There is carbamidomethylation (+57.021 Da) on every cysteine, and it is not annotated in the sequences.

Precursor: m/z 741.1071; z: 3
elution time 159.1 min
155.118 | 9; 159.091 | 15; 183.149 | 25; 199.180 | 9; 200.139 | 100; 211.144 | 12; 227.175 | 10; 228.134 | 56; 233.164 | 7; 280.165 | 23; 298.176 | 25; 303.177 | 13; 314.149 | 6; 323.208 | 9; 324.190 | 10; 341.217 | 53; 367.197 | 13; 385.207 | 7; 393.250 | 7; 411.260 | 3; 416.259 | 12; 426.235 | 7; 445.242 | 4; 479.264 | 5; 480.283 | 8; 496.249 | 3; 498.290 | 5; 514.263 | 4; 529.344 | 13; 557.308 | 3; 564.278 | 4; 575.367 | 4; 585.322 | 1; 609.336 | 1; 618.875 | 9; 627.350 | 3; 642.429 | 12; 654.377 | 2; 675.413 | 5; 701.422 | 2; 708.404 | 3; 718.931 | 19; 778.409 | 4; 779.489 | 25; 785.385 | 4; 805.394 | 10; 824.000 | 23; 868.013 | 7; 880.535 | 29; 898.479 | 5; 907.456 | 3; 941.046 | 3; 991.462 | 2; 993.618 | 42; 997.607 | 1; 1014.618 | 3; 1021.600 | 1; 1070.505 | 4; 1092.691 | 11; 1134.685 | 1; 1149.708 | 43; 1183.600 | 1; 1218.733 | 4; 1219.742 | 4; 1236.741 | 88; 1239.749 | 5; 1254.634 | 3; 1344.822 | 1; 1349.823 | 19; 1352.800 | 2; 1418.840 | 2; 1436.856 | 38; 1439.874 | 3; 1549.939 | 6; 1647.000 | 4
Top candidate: NLLFSPISISGVLTHLLLGAR
Confidence in the match: 99%
Modifications: none
Elemental formula: C103H173N27O27
Theoretical neutral mass: 2220.2994 Da
Backbone bonds with an ion: 16 of 20
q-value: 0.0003
Measured neutral mass: 2220.299 Da
Fragment assignments: {"303.177": "y3", "416.259": "y4", "529.344": "y5", "642.429": "y6", "779.489": "y7", "880.535": "y8", "993.618": "y9", "1092.691": "y10", "1149.708": "y11", "1236.741": "y12", "618.875": "y12 2+", "1349.823": "y13", "675.413": "y13 2+", "1436.856": "y14", "718.931": "y14 2+", "1549.939": "y15", "1647.000": "y16", "824.000": "y16 2+", "941.046": "y18 2+", "228.134": "b2", "341.217": "b3", "1218.733": "y12-H2O", "1418.840": "y14-H2O", "323.208": "b3-H2O", "324.190": "b3-NH3", "557.308": "b5-H2O", "200.139": "a2", "183.149": "int(PI-CO)", "199.180": "int(LL-CO)", "211.144": "int(PI)", "227.175": "int(LL)", "280.165": "int(SPI-H2O)", "298.176": "int(SPI)", "385.207": "int(SPIS)", "411.260": "int(PISI)", "445.242": "int(LFSP)", "498.290": "int(PISIS)", "1219.742": "y12-H2O isotope"}

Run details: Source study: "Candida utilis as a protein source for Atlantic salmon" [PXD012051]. Sample origin: Salmo salar. Sample details: material: blood plasma. Proteolysis: trypsin. Mass spectrometer: Q Exactive.